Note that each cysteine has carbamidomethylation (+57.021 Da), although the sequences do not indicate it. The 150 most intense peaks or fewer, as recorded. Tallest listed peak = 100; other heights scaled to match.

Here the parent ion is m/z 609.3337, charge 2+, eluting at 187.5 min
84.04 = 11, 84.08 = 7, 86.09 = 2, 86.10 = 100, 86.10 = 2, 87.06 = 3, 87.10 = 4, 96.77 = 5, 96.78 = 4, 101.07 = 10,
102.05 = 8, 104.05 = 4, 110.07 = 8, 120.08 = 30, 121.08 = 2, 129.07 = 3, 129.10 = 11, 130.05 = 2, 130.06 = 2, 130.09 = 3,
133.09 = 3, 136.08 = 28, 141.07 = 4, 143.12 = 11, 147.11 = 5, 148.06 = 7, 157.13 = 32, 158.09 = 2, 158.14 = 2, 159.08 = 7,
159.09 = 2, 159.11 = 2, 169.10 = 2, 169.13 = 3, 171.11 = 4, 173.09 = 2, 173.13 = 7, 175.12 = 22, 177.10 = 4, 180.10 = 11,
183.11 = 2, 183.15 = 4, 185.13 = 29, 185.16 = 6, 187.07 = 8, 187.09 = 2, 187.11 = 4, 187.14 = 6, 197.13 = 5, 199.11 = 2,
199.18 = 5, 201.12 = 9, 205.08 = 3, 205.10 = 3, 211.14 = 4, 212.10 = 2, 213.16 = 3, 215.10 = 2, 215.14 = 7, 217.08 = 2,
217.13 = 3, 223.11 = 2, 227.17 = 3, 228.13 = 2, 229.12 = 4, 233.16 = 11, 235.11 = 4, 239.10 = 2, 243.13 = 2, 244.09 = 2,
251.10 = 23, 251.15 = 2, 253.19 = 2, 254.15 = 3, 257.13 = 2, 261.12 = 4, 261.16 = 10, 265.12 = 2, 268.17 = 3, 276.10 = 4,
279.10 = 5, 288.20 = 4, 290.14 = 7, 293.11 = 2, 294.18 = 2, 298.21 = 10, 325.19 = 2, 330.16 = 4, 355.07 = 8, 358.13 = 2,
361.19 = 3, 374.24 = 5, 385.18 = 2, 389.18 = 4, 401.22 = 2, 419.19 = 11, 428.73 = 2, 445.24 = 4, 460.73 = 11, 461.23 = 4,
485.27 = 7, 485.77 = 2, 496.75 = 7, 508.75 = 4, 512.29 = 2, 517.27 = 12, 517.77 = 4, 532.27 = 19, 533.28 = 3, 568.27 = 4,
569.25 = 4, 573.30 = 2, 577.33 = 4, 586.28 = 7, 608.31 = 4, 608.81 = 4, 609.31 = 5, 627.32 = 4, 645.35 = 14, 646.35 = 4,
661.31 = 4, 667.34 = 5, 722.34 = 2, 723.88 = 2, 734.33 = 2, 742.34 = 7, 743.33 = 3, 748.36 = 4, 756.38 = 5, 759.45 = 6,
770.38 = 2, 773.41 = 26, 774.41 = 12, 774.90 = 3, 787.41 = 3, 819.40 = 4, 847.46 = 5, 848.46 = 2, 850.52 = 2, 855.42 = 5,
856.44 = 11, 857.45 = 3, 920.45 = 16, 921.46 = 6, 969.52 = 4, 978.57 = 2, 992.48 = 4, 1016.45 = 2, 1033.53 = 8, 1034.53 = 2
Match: ALLM[+15.9949]QILEDR
Conf.: firm
Elemental formula: C52H92N14O17S; Precursor error: +3.5 ppm; Matched intensity: 50%; Bonds covered: 8 of 9; Order not shown by the fragments: A1-L2
Annotated peaks: [(175.12, "y1+"), (290.14, "y2+"), (419.19, "y3+"), (532.27, "y4+"), (645.35, "y5+"), (773.41, "y6+"), (920.45, "y7+"), (460.73, "y7++"), (1033.53, "y8+"), (517.27, "y8++"), (185.13, "b2+"), (298.21, "b3+"), (445.24, "b4+"), (573.30, "b5+"), (158.09, "y1-NH3+"), (756.38, "y6-NH3+"), (856.44, "y7-CH4SO+"), (428.73, "y7-CH4SO++"), (485.27, "y8-CH4SO++"), (508.75, "y8-NH3++"), (157.13, "a2+"), (577.33, "precursor-CH4SO++"), (199.18, "LL-CO internal"), (215.14, "LE-CO internal"), (227.17, "LL internal"), (243.13, "LE internal"), (261.12, "LM[+15.9949] internal"), (276.10, "M[+15.9949]Q internal"), (389.18, "LM[+15.9949]Q internal"), (84.04, "imm E-H2O"), (86.10, "imm L/I"), (101.07, "imm Q"), (102.05, "imm E"), (104.05, "imm M"), (87.10, "imm L/I iso1"), (158.14, "a2+ iso1"), (461.23, "y7++ iso1"), (485.77, "y8-CH4SO++ iso1"), (517.77, "y8++ iso1"), (533.28, "y4+ iso1"), (646.35, "y5+ iso1"), (774.41, "y6+ iso1"), (857.45, "y7-CH4SO+ iso1"), (921.46, "y7+ iso1"), (1034.53, "y8+ iso1")]

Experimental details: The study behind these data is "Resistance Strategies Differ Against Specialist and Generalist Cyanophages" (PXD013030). Recorded for this sample: organism: Synechococcus; treatment: cyanophage infection. The protease here was trypsin. How were the spectra acquired? On Q Exactive, using HCD.